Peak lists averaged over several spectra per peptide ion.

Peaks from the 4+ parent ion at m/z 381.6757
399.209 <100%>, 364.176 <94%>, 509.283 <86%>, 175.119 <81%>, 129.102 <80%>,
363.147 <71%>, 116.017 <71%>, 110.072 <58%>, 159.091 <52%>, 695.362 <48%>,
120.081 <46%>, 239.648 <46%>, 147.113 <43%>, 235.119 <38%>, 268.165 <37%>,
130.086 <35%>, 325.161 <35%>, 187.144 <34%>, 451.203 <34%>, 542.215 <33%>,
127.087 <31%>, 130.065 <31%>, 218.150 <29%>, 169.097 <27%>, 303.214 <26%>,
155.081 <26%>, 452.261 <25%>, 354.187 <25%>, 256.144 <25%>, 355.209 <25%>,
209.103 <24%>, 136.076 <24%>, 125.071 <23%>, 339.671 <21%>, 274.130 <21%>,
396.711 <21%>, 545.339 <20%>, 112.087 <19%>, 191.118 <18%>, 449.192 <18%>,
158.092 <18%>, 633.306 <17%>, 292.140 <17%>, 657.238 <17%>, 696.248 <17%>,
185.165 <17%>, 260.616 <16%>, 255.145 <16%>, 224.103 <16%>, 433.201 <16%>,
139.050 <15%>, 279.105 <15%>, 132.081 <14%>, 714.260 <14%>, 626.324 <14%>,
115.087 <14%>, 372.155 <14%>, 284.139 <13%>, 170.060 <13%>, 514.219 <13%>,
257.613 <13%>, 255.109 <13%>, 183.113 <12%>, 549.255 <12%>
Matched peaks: [(509.283, "y5"), (129.102, "y1-H2O"), (110.072, "imm(H)"), (159.091, "imm(W)"), (695.362, "y6"), (147.113, "y1"), (130.086, "y1-NH3"), (325.161, "b3-H2O"), (542.215, "b5-H2O"), (218.150, "y2"), (452.261, "y4"), (355.209, "y3"), (339.671, "y6-NH3++"), (396.711, "y7++"), (112.087, "imm(R-NH3)"), (292.140, "internal-GPH"), (657.238, "b6-H2O"), (255.145, "y5++"), (714.260, "b7-H2O")]
Interpretation: EGRGC[+57.0215]DGPWGPHAK (99%)
Modified residues: carbamidomethylation on C5; Chemical formula: C64H94N22O20S; Calculated mass: 1522.6735 Da; Backbone bonds with an ion: 7 of 13; Organism: Escherichia coli

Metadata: The sample was sourced from Escherichia coli. Dissociation method: HCD.